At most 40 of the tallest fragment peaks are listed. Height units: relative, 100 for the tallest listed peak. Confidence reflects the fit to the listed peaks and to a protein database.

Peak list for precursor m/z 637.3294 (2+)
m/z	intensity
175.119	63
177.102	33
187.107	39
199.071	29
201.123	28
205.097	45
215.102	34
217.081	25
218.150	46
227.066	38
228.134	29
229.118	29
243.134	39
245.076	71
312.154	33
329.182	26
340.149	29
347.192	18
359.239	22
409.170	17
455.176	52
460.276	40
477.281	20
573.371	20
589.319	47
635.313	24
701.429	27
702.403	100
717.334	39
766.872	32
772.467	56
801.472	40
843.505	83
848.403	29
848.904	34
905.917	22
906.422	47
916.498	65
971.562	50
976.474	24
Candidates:
#1 EDIDVLELEAK (99%)
Chemical formula: C55H92N12O22
Monoisotopic mass: 1272.6449 Da
Share of listed intensity explained: 49%
Cleavages seen: 8 of 10
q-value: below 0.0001
From protein: Uncharacterized protein (SPO1185, Q5LU73)
Species: Ruegeria pomeroyi
Precursor neutral mass: 1272.644 Da
Order not fixed by the main ion series: E1-D2, A10-K11
Assignments:
m/z 702.403: y6
m/z 245.076: b2
m/z 916.498: y8
m/z 455.176: b4-H2O
m/z 589.319: y5
m/z 218.150: y2
m/z 460.276: y4
m/z 801.472: y7
m/z 243.134: int(LE)
m/z 187.107: int(DV-CO)
m/z 227.066: b2-H2O
m/z 215.102: int(DV)
m/z 340.149: b3-H2O
m/z 229.118: int(DI)
m/z 201.123: y2-NH3
m/z 329.182: y3-H2O
m/z 217.081: a2
m/z 347.192: y3

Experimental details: Organisms in this study: Alteromonas macleodii and Ruegeria pomeroyi DSS-3. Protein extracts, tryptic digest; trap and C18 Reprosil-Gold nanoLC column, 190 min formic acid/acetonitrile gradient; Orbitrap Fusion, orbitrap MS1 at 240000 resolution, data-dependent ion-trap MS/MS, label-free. The protease here was trypsin. MS used: Orbitrap Fusion.